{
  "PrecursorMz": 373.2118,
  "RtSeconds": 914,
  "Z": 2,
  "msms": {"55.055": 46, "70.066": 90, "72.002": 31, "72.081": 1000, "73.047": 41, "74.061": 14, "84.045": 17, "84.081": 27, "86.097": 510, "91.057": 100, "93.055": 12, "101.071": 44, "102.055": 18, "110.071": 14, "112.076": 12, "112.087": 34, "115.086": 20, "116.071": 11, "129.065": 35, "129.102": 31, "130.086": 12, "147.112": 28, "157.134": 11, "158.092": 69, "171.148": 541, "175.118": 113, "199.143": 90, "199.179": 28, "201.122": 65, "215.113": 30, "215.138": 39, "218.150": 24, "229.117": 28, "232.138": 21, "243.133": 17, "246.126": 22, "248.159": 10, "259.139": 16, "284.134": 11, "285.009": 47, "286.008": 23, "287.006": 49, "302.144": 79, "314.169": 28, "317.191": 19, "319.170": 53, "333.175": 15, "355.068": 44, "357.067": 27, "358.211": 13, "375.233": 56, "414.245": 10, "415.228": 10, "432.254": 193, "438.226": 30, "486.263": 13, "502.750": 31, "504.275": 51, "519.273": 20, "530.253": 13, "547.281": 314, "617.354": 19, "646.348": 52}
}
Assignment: VVDISGR
Reliability: 0.99
Intensity explained: 72% | Organism: Nitrospira moscoviensis | Precursor neutral mass: 744.409 Da | Residues the ladder does not order: none
Peak labels: y1+ (175.118) | y2+ (232.138) | y3+ (319.170) | y4+ (432.254) | y5+ (547.281) | y6+ (646.348) | b2+ (199.143) | b3+ (314.169) | y1-NH3+ (158.092) | y2-NH3+ (215.113) | y3-NH3+ (302.144) | y4-H2O+ (414.245) | y4-NH3+ (415.228) | y5-NH3+ (530.253) | a2+ (171.148) | internal IS (201.122) | internal DI (229.117) | immonium V (72.081) | immonium L/I (86.097) | immonium R-NH3 (112.087)

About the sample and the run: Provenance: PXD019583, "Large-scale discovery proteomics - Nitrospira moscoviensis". The sample was sourced from Nitrospira moscoviensis. Experimental condition: run type: fraction series; strain: M-1; genome: NZ_CP011801.1; material: cells; medium: NOB mineral salts medium with nitrite; setting: membrane bioreactor, steady state; extract: soluble protein fraction, high pH reversed-phase fractionated; fraction: high pH fraction 2. The proteins underwent trypsin digestion. The instrument used was Q Exactive.